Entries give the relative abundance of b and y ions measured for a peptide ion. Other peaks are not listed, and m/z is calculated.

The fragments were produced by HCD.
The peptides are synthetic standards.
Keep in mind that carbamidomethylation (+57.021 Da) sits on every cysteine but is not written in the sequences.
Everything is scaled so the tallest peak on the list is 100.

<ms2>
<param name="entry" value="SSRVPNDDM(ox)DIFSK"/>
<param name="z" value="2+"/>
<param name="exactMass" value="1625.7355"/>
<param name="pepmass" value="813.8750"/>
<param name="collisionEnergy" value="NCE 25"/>
<mass>756.360 756.363 1133.453 871.387 871.390 381.213 234.145 1246.537 494.297 1393.605 147.113 1197.509 430.241 567.230 697.306 623.772 740.822 1296.578 331.172 641.337 509.717</mass>
<int>100 100 100 94 94 78 68 57 49 48 42 40 34 31 22 21 11 10 10 6 6</int>
<assignment>"y6+" "b7+" "b10+" "y7+" "b8+" "y3+" "y2+" "b11+" "y4+" "b12+" "y1+" "y10+" "b4+" "b10++" "b12++" "b11++" "b13++" "y11+" "b3+" "b6+" "b9++"</assignment>
</ms2>

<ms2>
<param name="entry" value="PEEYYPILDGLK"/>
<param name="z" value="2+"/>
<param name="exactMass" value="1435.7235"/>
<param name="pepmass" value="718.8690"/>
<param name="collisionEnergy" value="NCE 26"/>
<mass>755.466 227.103 356.145 1210.635 918.529 519.209 1081.593 682.272 317.218 1339.678 147.113 432.245 545.329 260.197 378.237 1005.493 1290.625 459.768 541.300</mass>
<int>100 81 68 48 45 38 34 24 22 18 16 11 10 4 3 3 3 2 2</int>
<assignment>"y7+" "b2+" "b3+" "y10+" "y8+" "b4+" "y9+" "b5+" "y3+" "y11+" "y1+" "y4+" "y5+" "y2+" "y7++" "b8+" "b11+" "y8++" "y9++"</assignment>
</ms2>

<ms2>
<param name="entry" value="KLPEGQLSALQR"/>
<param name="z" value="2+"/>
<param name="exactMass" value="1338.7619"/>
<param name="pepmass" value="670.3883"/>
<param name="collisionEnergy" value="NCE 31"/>
<mass>549.799 1098.590 872.495 574.331 1001.537 687.415 606.341 242.186 1211.674 487.299 175.119 815.473 416.262 303.178</mass>
<int>100 74 35 16 14 13 13 10 5 5 4 4 3 1</int>
<assignment>"y10++" "y10+" "y8+" "y5+" "y9+" "y6+" "y11++" "b2+" "y11+" "y4+" "y1+" "y7+" "y3+" "y2+"</assignment>
</ms2>

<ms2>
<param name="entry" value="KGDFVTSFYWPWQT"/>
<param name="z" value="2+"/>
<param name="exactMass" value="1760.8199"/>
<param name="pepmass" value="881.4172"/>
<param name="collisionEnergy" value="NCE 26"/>
<mass>531.256 1231.578 248.124 1045.499 717.336 664.819 882.436 547.287 434.203 648.335 821.888 1514.710 616.293 735.367 757.859 1328.631 1027.467 448.219 880.399 1114.499 120.066 523.253 186.124</mass>
<int>100 96 32 30 20 13 11 11 8 7 7 6 5 5 3 3 3 2 2 1 1 1 1</int>
<assignment>"y4+" "b10+" "y2+" "b9+" "y5+" "b11++" "b8+" "b5+" "y3+" "b6+" "b13++" "b12+" "b10++" "b7+" "b12++" "b11+" "y7+" "b4+" "y6+" "y8+" "y1+" "b9++" "b2+"</assignment>
</ms2>

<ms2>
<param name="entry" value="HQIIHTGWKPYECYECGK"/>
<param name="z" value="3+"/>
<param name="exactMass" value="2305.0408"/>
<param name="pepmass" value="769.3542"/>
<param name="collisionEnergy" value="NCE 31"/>
<mass>1205.460 266.125 603.234 1020.969 551.301 364.165 973.500 204.134 492.293 945.344 907.885 816.302 379.209 839.355 147.113 365.703 1108.407 787.421 487.254 656.271 493.208 599.828</mass>
<int>100 40 35 28 25 25 22 21 19 11 10 10 9 8 8 8 7 7 7 7 7 6</int>
<assignment>"y9+" "b2+" "y9++" "y16++" "b9++" "y3+" "b8+" "y2+" "b4+" "y7+" "y14++" "y6+" "b3+" "y13++" "y1+" "b6++" "y8+" "b7+" "b8++" "y5+" "y4+" "b10++"</assignment>
</ms2>

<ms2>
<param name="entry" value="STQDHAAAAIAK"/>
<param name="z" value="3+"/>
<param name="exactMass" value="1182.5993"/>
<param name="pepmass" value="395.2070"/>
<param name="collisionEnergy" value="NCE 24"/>
<mass>498.267 548.791 189.087 434.238 544.345 376.724 615.382 473.308 218.150 147.113 402.271 752.441 331.234 853.380 867.468 782.343 320.638 285.119 569.231 427.194 711.306 966.464 237.158</mass>
<int>100 79 32 30 22 16 16 16 14 13 7 6 5 5 3 2 2 2 2 1 1 1 1</int>
<assignment>"y10++" "y11++" "b2+" "y9++" "y6+" "y8++" "y7+" "y5+" "y2+" "y1+" "y4+" "y8+" "y3+" "b9+" "y9+" "b8+" "b6++" "b5++" "b5+" "b9++" "b7+" "b10+" "y5++"</assignment>
</ms2>

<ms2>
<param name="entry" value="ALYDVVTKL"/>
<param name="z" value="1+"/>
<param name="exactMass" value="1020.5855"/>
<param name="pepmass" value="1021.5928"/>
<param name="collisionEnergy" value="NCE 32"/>
<mass>463.219 562.287 185.128 361.245 260.197 460.313 661.356 762.403 559.381 348.192 674.408 890.498 837.472</mass>
<int>100 76 32 29 22 22 20 12 12 12 7 5 4</int>
<assignment>"b4+" "b5+" "b2+" "y3+" "y2+" "y4+" "b6+" "b7+" "y5+" "b3+" "y6+" "b8+" "y7+"</assignment>
</ms2>